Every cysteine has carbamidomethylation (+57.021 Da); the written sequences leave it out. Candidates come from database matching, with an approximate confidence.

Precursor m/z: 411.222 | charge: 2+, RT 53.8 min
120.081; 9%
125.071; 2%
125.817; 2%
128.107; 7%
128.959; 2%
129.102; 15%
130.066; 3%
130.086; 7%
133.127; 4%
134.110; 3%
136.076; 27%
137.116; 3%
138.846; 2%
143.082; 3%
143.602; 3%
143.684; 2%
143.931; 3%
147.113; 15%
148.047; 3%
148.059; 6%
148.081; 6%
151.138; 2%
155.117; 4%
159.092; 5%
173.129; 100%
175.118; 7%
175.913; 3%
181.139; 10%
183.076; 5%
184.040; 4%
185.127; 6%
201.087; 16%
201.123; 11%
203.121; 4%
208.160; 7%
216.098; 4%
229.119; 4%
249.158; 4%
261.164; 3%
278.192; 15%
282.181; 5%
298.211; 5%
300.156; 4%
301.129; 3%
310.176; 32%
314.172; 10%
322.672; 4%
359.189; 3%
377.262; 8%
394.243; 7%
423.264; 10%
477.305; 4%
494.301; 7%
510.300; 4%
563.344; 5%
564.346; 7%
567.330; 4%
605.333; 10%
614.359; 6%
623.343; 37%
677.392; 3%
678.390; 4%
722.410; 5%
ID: GSNWVPR(+6)
Match confidence: 0.85
Other candidates: anything else [0.15]
Elemental formula: C30[13C]6H54N12O10
Share of listed intensity explained: 9%
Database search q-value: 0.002
Protein match: Eukaryotic translation initiation factor 4 gamma 1 (EIF4G1, Q04637)
Location: 987-993
Species: Homo sapiens
Precursor neutral mass: 820.429 Da
Residues whose order the peaks leave open: G1-S2
Peak labels:
mz,ion
159.092,imm W
181.139,y1
261.164,y2-NH3
278.192,y2
377.262,y3
563.344,y4
677.392,y5

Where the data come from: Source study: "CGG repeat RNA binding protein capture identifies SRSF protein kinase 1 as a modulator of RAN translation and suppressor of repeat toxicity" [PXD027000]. Sample source (organism): Homo sapiens. Recorded for this sample: strain: HEK293T; material: cells; extract: FLAG pull-down of PP7-tagged RNA. Proteolytic enzyme: trypsin. The instrument was Orbitrap Fusion, and the fragmentation method was HCD.